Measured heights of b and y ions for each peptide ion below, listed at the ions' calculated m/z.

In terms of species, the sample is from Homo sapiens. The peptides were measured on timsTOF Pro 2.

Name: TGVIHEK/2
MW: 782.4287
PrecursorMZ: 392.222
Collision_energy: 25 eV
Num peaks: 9
258.145 24 b3
276.155 37 y2
371.229 10 b4
413.214 100 y3
508.288 21 b5
526.298 59 y4
625.367 52 y5
637.330 12 b6
682.388 91 y6

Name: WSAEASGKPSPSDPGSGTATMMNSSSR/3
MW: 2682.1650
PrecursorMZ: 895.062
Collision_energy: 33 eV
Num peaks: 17
349.183 58 y3
615.266 33 y12 2+
650.794 100 b13 2+
681.298 30 y6
692.303 62 y14 2+
799.858 38 b17 2+
812.339 68 y7
850.382 49 b18 2+
885.900 39 b19 2+
913.387 50 y8
984.424 42 y9
1001.469 47 b10
1001.944 39 b21 2+
1069.976 40 y22 2+
1170.016 50 y24 2+
1205.534 21 y25 2+
1300.580 43 b13

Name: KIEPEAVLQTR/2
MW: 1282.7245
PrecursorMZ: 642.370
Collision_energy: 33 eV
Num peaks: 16
276.167 28 y2
371.229 44 b3
404.225 34 y3
517.309 49 y4
597.324 17 b5
616.378 33 y5
668.361 17 b6
687.415 22 y6
767.430 11 b7
816.457 22 y7
880.514 34 b8
913.510 100 y8
1008.572 17 b9
1042.553 31 y9
1109.620 9 b10
1155.637 31 y10

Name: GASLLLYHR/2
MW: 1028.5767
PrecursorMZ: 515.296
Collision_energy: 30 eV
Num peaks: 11
216.098 3 b3
312.178 10 y2
329.182 11 b4
442.266 7 b5
475.241 44 y3
555.350 13 b6
588.325 100 y4
701.409 71 y5
814.493 13 y6
855.472 8 b8
901.525 11 y7

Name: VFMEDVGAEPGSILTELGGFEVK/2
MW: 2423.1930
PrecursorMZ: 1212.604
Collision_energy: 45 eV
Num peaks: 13
507.227 57 b4
622.254 13 b5
636.335 59 y6
721.323 93 b6
749.419 31 y7
778.344 69 b7
849.381 31 b8
878.462 75 y8
978.424 57 b9
979.509 100 y9
1092.594 99 y10
1132.498 65 b11
1446.784 52 y14